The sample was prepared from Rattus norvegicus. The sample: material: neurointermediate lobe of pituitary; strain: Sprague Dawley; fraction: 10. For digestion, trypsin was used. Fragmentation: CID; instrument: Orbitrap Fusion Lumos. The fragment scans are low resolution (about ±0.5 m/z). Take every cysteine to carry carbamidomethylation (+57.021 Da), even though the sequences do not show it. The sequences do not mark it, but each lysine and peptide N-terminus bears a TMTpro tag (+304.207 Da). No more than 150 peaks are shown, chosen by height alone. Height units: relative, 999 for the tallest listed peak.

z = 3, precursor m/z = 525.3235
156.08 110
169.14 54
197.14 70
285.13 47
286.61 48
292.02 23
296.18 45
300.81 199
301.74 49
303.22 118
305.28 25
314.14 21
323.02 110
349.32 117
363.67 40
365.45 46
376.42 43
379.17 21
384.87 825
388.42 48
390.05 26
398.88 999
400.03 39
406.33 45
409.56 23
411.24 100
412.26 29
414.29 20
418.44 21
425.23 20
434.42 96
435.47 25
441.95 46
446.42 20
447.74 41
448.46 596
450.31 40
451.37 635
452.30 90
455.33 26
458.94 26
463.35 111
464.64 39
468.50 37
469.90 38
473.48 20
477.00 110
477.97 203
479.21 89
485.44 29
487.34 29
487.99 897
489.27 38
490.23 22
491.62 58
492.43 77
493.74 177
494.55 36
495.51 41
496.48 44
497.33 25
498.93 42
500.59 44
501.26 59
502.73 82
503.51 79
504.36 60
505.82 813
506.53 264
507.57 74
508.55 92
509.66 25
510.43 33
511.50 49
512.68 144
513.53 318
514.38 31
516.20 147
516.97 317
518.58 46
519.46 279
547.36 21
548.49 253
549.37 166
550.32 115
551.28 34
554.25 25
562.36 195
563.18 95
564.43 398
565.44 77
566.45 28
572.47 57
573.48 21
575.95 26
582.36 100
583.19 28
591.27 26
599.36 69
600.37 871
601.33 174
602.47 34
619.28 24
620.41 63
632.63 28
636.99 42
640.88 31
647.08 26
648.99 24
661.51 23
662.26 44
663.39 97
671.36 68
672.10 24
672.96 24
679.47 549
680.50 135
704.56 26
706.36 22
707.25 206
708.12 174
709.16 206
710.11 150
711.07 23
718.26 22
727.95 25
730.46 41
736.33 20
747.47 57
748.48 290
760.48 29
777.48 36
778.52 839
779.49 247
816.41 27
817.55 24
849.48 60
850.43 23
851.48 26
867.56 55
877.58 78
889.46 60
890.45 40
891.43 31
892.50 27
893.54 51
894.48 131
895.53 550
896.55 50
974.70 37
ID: ASHPVVDLK (0.99)
PTMs: only the fixed ones | Calculated mass: 1572.9485 Da | Error: +0.1 ppm | Cleavages seen: 7 of 8 | From protein: Interleukin-6 receptor subunit beta (Il6st, P40190) | Observed mass: 1572.949 Da
What each peak is: 300.81 -> b3²⁺ | 349.32 -> b4²⁺ | 398.88 -> b5²⁺ | 448.46 -> b6²⁺ | 451.37 -> y1 | 452.30 -> y1 M+1 | 463.35 -> b2 | 487.99 -> y6²⁺ | 505.82 -> b7²⁺ | 519.46 -> precursor-H2O³⁺ | 562.36 -> b8²⁺ | 564.43 -> y2 | 565.44 -> y2 M+1 | 582.36 -> b3-H2O | 583.19 -> b3-H2O M+1 | 600.37 -> b3 | 601.33 -> b3 M+1 | 679.47 -> y3 | 680.50 -> y3 M+1 | 778.52 -> y4 | 779.49 -> y4 M+1 | 895.53 -> b6 | 896.55 -> b6 M+1 | 974.70 -> y6